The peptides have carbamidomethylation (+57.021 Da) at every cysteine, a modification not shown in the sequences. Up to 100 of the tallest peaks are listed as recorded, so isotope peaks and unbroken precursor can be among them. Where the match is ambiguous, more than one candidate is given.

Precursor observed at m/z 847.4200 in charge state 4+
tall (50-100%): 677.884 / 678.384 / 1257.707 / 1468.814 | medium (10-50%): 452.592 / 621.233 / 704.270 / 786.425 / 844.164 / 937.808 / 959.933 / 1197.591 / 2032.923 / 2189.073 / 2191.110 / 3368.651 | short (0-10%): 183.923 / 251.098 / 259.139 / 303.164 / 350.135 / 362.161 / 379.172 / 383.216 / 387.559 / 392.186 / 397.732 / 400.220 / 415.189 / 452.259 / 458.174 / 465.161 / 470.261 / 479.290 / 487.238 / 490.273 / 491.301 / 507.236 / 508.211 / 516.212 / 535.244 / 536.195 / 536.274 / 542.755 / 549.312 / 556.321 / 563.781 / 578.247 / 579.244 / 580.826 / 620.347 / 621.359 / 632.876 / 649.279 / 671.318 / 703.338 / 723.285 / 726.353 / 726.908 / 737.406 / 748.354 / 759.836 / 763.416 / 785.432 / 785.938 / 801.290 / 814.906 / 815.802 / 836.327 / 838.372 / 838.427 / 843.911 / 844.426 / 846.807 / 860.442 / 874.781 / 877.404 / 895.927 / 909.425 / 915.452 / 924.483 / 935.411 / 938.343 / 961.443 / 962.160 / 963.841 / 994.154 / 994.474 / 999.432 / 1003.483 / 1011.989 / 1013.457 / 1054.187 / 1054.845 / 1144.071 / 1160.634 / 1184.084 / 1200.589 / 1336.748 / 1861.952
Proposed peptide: LDYDAAVQHLAPACEYTNPPPIGTVHGPAGVR, 90%
Theoretical neutral mass: 3385.6514 Da | Error: -0.1 ppm | Intensity explained: 52% | Bonds covered: 14 of 31 | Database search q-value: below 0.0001 | Protein match: Limonene-1,2-epoxide hydrolase (CCNA_03056, A0A0H3CC86) | Neutral mass: 3385.651 Da
Interpreted peaks:
678.384  y14 2+ isotope
677.884  y14 2+
1257.707  y13
1468.814  y15
1197.591  b11
959.933  b17 2+
621.233  int PACEY
2032.923  b18
1336.748  y14-H2O
649.279  b6
1861.952  y18
458.174  int PACE
507.236  b9 2+
452.259  y14 3+
580.826  y12 2+
556.321  y6
392.186  b3
578.247  b5
620.347  y13-H2O 2+
1013.457  b9
490.273  y15 3+
909.425  b16 2+
387.559  y12 3+
785.432  y16 2+
748.354  b7
1160.634  y12
465.161  int DYDA
785.938  y16 2+ isotope
350.135  int YDA
563.781  b10 2+

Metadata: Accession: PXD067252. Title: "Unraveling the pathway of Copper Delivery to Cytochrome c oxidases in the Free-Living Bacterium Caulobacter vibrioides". Sample: Caulobacter vibrioides NA1000. Recorded for this sample: strain: NA1000; material: whole cells. Cleavage enzyme: trypsin. MS instrument: timsTOF Pro.